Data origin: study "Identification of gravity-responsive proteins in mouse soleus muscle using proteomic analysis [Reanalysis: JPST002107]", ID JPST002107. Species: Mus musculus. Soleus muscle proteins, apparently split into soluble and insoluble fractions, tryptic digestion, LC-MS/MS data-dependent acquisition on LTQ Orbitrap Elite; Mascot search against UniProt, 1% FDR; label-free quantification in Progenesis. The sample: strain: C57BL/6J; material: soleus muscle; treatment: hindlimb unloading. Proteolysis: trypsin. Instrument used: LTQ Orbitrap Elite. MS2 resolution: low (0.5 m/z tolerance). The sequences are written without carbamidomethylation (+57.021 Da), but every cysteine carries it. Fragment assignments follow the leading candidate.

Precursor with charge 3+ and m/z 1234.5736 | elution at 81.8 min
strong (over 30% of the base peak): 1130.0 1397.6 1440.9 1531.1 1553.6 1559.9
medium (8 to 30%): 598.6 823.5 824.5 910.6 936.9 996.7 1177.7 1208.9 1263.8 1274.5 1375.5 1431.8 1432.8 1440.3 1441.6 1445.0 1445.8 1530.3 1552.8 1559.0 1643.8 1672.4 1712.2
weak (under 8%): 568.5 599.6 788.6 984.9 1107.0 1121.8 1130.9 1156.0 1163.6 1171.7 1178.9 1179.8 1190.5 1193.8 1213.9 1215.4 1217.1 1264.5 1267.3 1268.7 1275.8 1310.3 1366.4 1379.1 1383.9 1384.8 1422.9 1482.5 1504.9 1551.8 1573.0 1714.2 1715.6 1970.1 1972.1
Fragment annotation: 598.6 is y5; 823.5 is y7; 936.9 is y8; 1130.0 is y21^2+; 1530.3 is y30^2+; 1559.0 is y31^2+; 910.6 is b11; 1177.7 is b14; 1445.0 is b17; 1712.2 is b20; 1310.3 is b29^2+; 1383.9 is b30^2+; 1440.3 is b31^2+; 1552.8 is b33^2+; 1714.2 is b36^2+; 568.5 is b7-18; 599.6 is y5 iso1; 1178.9 is b14 iso1
First choice: TGDSGPAGPP(+15.99)GPP(+15.99)GPP(+15.99)GPP(+15.99)GPPSGGYDFSFLPQPPQEK, very weak